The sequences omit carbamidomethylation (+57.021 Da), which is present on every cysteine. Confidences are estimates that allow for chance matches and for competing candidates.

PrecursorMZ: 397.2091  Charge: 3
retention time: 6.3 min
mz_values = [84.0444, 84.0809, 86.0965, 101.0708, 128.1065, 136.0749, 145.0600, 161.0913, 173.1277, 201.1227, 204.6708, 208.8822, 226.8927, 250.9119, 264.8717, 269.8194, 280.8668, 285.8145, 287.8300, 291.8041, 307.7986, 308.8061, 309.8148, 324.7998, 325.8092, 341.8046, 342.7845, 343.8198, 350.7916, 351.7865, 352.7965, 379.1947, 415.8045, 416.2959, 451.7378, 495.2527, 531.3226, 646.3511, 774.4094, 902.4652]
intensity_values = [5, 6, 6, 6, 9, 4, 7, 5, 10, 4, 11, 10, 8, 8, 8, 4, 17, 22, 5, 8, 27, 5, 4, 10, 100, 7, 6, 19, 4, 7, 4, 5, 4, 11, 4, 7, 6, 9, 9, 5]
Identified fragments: {"416.2959": "y3 +LRK", "531.3226": "y4 +D", "646.3511": "y5 +D", "774.4094": "y6 +Q", "902.4652": "y8 +GA", "451.7378": "y8++", "495.2527": "y9++ +S", "201.1227": "b2 +VT", "379.1947": "y6-NH3++", "173.1277": "a2", "84.0444": "imm(Q-NH3)", "84.0809": "imm(K-NH3)", "86.0965": "imm(L/I)", "101.0708": "imm(Q)"}
Likeliest peptide: VTSGAQDDLRK
Confidence: 0.99
Modifications: none; Formula: C48H84N16O19; Calculated monoisotopic mass: 1188.6099 Da; Mass error: -3.7 ppm; Explained intensity: 22%; Source protein: Mitochondrial inner membrane m-AAA protease component paraplegin (Spg7, Q3ULF4); Taxon: Mus musculus; Observed mass: 1188.605 Da

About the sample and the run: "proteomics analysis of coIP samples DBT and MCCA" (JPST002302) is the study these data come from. In terms of species, the sample is from Mus musculus. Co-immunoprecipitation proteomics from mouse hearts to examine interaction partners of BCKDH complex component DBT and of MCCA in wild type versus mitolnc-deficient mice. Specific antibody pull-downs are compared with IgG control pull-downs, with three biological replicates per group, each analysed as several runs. Recorded for this sample: genotype: wild type; treatment: anti-DBT antibody pull-down. The digestion used trypsin. Spectra from Q Exactive, fragmentation method HCD.